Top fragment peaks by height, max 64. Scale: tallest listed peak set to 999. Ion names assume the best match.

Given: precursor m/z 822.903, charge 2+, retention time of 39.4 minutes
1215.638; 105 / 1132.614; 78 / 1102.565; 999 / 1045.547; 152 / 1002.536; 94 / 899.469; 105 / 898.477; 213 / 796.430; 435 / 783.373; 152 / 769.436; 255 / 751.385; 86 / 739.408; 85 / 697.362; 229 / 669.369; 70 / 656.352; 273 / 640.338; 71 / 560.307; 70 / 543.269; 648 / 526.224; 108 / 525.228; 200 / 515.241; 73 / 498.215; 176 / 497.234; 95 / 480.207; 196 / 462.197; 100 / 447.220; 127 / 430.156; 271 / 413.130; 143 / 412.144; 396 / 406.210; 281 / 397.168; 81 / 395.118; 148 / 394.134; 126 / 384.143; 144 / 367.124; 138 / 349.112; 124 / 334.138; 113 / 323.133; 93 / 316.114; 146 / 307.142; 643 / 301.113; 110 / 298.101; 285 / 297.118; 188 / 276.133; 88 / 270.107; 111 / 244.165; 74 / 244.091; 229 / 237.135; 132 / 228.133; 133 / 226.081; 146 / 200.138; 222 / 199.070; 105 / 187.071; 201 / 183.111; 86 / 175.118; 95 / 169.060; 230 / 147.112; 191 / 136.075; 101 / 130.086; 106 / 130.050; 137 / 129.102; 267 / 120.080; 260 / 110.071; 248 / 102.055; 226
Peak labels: 102.055 -> a(1), 110.071 -> immonium H, 120.080 -> immonium F, 129.102 -> y(1)-H2O, 130.086 -> y(1)-NH3, 147.112 -> y(1), 169.060 -> b(2)-H2O, 187.071 -> b(2), 200.138 -> int. NI-CO, 226.081 -> int. EN-H2O, 228.133 -> int. NI, 237.135 -> int. HV, 244.091 -> int. EN, 298.101 -> b(3)-H2O, 301.113 -> int. GEN, 307.142 -> y(2), 316.114 -> b(3), 334.138 -> int. GFE, 406.210 -> y(3), 412.144 -> b(4)-H2O, 413.130 -> b(4)-NH3, 430.156 -> b(4), 447.220 -> int. IGFE, 525.228 -> b(5)-H2O, 543.269 -> y(4), 656.352 -> y(5), 769.436 -> y(6), 898.477 -> y(7), 1045.547 -> y(8), 1102.565 -> y(9)
Candidates, best first:
1. EGENIGFEIIHVC(+57.02)K (confidence 99%)
Elemental formula: C72H113N19O23S
Theoretical neutral mass: 1643.7977 Da
Explained intensity: 65%
From protein: DNA topoisomerase 3-alpha (TOP3A, Q13472)
Species: Homo sapiens
Observed mass: 1643.791 Da

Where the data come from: The sample material stems from Homo sapiens. The sample: run type: fraction series; strain: HCCLM3; material: cells; health: hepatocellular carcinoma; method: Q Exactive, data-dependent LC-MS/MS. Dissociation method: HCD.